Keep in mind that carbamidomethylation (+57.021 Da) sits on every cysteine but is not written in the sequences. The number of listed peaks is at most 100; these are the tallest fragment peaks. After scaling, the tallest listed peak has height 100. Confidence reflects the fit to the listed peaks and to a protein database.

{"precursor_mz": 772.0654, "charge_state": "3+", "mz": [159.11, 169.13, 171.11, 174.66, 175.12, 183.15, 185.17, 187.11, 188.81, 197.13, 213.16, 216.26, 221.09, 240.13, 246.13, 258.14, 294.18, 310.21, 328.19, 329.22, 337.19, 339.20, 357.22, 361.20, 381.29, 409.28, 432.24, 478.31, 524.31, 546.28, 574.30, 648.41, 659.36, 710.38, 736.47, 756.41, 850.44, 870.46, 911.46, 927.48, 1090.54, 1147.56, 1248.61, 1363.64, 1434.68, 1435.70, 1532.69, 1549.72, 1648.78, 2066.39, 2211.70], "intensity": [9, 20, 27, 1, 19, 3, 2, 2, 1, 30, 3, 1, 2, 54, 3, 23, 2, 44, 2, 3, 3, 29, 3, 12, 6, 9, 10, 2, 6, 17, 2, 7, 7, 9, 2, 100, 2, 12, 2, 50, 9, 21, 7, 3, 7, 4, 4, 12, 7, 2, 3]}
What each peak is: 159.11 [internal-VS-CO], 169.13 [internal-VP-CO], 171.11 [b2], 175.12 [y1], 185.17 [internal-VL-CO], 187.11 [internal-VS], 197.13 [internal-VP], 213.16 [internal-VL], 221.09 [internal-GY], 240.13 [b3-H2O], 258.14 [b3], 310.21 [internal-PVL], 328.19 [internal-LVD], 329.22 [a4], 339.20 [b4-H2O], 357.22 [b4], 361.20 [y2], 409.28 [internal-VPVL], 432.24 [y3], 524.31 [internal-PVLVD], 546.28 [y4], 648.41 [b7-H2O], 659.36 [y5], 756.41 [y6], 870.46 [y7], 927.48 [y8], 1090.54 [y9], 1147.56 [y10], 1248.61 [y11], 1363.64 [y12], 1434.68 [y13], 1532.69 [y14-NH3], 1549.72 [y14], 1648.78 [y15]
Match: AVSVPVLVDADTGYGNPLNAWR (confidence 99%)
Modifications: none
Formula: C104H160N28O32
Share of listed intensity explained: 92%
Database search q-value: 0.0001
Source protein: Putative isocitrate lyase /carboxyphosphonoenolpyruvate phosphonomutase (NVIE_004460, A0A060HM36)
Protein's organism: Nitrososphaera viennensis
Order taken from the database: A1-V2, P5-L7

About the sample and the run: organism=Nitrososphaera viennensis EN76. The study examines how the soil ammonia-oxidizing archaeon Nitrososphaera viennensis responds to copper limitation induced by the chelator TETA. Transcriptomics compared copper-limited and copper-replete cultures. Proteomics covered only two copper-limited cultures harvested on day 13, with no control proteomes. Recorded for this sample: strain: EN76; material: cells; treatment: copper limitation (TETA chelator); time: 13 days; extract: TRIzol protein extract. Digestion was done with trypsin. Recorded on Q Exactive Plus. Multiply charged fragments may be listed at their singly charged m/z, since the data were charge-deconvoluted.